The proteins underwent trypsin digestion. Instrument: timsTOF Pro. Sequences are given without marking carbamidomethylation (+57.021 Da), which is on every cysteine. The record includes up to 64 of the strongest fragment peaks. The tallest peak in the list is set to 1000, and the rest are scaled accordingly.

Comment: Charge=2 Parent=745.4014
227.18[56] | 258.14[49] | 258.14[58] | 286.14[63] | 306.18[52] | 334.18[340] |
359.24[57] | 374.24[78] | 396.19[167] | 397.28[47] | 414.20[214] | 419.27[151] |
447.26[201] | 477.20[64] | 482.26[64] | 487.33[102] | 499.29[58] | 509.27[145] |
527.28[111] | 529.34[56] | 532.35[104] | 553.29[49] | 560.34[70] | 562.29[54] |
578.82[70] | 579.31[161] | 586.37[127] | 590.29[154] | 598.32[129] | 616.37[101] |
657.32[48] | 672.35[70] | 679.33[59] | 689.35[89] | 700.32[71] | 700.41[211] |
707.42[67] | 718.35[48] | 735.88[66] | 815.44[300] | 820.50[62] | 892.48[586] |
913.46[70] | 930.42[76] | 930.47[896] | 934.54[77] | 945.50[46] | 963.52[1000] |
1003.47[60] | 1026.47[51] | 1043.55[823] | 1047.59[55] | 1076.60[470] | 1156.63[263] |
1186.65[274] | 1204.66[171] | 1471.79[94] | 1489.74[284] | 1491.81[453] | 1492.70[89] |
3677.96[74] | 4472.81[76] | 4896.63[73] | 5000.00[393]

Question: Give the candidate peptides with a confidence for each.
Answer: EGVQIAFEELVQK (confident)

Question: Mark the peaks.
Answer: 258.14: a_3; 286.14: b_3; 374.24: y_3; 396.19: b_4-H2O; 414.20: b_4; 477.20: AFEE internal; 482.26: y_8++; 487.33: y_4; 499.29: a_5; 509.27: b_5-H2O; 527.28: b_5; 598.32: b_6; 616.37: y_5; 892.48: y_7; 945.50: y_8-H2O; 963.52: y_8; 1003.47: b_9; 1076.60: y_9; 1186.65: y_10-H2O; 1204.66: y_10
Likely co-fragmented peptide: YGVLIEDNGGIALR [z=2] - 359.24: y_3; 529.34: y_5; 586.37: y_6; 700.41: y_7; 815.44: y_8